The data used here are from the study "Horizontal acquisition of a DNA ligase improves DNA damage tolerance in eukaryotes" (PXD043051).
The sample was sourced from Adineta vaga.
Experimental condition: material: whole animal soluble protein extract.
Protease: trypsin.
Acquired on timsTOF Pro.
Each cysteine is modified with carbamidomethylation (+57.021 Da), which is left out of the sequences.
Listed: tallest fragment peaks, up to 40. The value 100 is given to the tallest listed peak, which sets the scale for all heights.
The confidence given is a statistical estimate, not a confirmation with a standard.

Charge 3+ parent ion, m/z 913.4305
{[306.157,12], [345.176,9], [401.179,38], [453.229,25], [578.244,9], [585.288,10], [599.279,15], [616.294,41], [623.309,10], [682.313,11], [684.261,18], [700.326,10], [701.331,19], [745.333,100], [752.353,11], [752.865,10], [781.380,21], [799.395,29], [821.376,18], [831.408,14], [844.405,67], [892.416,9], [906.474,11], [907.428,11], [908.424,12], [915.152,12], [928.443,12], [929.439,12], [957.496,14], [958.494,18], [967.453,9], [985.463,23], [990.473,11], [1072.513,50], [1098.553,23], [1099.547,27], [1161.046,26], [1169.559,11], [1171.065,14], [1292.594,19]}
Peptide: ASNQPTTVEGLFSNGYDLVEYFMR
Assignment confidence: 0.99
Modified residues: none | Mass error: +0.1 ppm | Share of listed intensity explained: 75% | Cleavages seen: 15 of 23 | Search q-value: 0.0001 | Measured neutral mass: 2737.270 Da
Fragment ions:
- y2, 306.157
- b4, 401.179
- y3, 453.229
- int(PTTVEG), 585.288
- b6, 599.279
- y4, 616.294
- b7-H2O, 682.313
- b7, 700.326
- y5, 745.333
- b8-H2O, 781.380
- b8, 799.395
- y6, 844.405
- prec-H2O^3, 907.428
- b9, 928.443
- b9 iso1, 929.439
- y7, 957.496
- b10-H2O, 967.453
- b10, 985.463
- y8, 1072.513
- b11, 1098.553
- b11 iso1, 1099.547
- y20-NH3^2, 1161.046
- y20^2, 1169.559
- y10, 1292.594